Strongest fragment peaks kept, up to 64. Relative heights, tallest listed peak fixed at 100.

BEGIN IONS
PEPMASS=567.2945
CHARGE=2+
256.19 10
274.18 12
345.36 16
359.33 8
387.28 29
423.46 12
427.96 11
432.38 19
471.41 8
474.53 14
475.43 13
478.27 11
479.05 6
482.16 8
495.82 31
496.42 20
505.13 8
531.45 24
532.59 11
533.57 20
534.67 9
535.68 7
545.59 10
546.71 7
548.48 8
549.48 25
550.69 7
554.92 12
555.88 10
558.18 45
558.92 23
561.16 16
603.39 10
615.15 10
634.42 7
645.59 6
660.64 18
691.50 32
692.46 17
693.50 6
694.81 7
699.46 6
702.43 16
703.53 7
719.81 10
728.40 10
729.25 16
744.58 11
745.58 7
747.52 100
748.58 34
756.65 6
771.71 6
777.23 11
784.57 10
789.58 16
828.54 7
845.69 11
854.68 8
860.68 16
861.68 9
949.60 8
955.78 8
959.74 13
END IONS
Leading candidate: DSAISEVSGLR
Match confidence: 0.99
Modifications: none | Calculated monoisotopic mass: 1132.5724 Da | Mass error: +1.8 ppm | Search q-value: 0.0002 | Stretches of unproven order: D1-A3, G9-R11
Fragment ions:
y3 345.36
y4 432.38
y5 531.45
y6 660.64
y7 747.52
y8 860.68
b3 274.18
b4 387.28
b6 603.39
b7 702.43
b8 789.58
b3-H2O 256.19
b9-H2O 828.54
a4 359.33
precursor-H2O 2+ 558.18
y5 isotope 532.59
b7 isotope 703.53
y7 isotope 748.58
y8 isotope 861.68

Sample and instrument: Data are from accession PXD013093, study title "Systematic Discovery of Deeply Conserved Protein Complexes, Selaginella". The origin of the sample is Selaginella moellendorffii. The digestion used trypsin. Recorded on Orbitrap Fusion Lumos. The fragment scans are low resolution (about ±0.5 m/z).